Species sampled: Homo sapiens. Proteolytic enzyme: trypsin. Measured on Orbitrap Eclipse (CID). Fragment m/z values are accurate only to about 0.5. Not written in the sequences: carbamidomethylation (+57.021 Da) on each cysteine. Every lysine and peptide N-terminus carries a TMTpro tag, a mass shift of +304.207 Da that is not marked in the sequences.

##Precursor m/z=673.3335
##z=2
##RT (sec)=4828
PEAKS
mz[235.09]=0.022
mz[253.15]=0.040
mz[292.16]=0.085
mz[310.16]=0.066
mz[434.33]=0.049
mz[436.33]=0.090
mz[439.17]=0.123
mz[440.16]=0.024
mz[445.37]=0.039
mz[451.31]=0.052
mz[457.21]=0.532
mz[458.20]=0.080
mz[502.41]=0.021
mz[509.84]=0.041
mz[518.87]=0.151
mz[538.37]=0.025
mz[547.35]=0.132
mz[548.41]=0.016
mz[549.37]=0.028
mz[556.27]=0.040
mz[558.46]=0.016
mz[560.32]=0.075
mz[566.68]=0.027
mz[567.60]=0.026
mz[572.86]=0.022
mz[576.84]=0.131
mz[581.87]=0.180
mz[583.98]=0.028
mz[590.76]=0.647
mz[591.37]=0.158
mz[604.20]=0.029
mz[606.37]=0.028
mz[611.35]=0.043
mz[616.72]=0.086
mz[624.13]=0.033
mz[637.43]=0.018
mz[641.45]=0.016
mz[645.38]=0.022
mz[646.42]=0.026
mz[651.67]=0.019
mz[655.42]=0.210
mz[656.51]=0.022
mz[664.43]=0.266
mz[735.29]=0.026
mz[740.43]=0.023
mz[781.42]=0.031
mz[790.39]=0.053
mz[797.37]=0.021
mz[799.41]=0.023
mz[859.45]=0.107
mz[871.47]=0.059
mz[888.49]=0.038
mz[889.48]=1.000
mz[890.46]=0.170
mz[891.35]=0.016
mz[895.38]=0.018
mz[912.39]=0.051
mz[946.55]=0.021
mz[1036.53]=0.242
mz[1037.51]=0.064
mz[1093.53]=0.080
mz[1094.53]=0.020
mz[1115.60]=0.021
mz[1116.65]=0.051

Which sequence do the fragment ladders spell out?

The precursor at m/z 673.3335, charge 2+, has a neutral mass of 1344.652 Da.

y ions read from the C-terminal end; the starting point is water plus a proton (19.018):
y2 253.15: +234.13 = a mass that would fit A + Y, or F + S, or H + P, or M(+15.99) + S
y3 310.16: +57.01 = G
y4 457.21: +147.05 = F
y5 556.27: +99.06 = V
y7 740.43: +184.16 = a mass that would fit A + L/I, or P + S
y8 797.37: +56.94 = G
y9 912.39: +115.02 = D
How far from the last y ion to MH+? 433.27 = E with the terminal +304.21

b ions read from the N-terminal end; the starting point is a proton (1.007):
b1 434.33: +433.32 = E with the terminal +304.21
b2 549.37: +115.04 = D
b3 606.37: +57.00 = G
b5 790.39: +184.02 = a mass that would fit A + L/I, or P + S
b6 889.48: +99.09 = V
b7 1036.53: +147.05 = F
b8 1093.53: +57.00 = G
Interval from the last b ion to the full peptide (MH+ less H2O): 234.12 = a mass that would fit A + Y, or F + S, or H + P, or M(+15.99) + S

Result: EDG[gap 184.02]VFG[gap 234.13], incomplete where a mass is shown.

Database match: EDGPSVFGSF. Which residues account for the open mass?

Gap 184.02 -> PS (184.085)
Gap 234.13 -> SF (234.100)
Its calculated mass is 1344.652 Da, and the precursor gives 1344.652.

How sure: 99%
Fragment annotation:
253.15  y2+
310.16  y3+
457.21  y4+
556.27  y5+
740.43  y7+
797.37  y8+
912.39  y9+
434.33  b1+
549.37  b2+
606.37  b3+
790.39  b5+
889.48  b6+
1036.53  b7+
1093.53  b8+
235.09  y2-H2O+
292.16  y3-H2O+
439.17  y4-H2O+
871.47  b6-H2O+
664.43  precursor-H2O++
458.20  y4+ isotope
890.46  b6+ isotope
1037.51  b7+ isotope
1094.53  b8+ isotope